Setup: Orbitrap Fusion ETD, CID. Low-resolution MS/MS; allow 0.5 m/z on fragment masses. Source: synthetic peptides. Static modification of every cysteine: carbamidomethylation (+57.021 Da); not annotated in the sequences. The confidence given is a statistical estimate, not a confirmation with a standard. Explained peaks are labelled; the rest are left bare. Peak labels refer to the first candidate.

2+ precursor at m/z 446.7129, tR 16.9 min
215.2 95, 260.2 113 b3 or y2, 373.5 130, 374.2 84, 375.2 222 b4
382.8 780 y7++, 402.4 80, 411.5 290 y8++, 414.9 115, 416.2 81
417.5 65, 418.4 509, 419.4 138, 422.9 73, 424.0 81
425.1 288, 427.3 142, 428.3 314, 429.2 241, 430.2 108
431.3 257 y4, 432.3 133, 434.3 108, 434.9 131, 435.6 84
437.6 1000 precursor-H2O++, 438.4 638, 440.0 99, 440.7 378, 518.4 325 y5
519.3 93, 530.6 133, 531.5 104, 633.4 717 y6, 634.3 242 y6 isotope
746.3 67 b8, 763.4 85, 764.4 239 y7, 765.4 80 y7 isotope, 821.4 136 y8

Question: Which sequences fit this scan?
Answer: AGMDSGNLK - secure

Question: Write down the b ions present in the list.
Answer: b4 and b8.

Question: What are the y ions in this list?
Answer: y4, y5, y6, y7 and y8.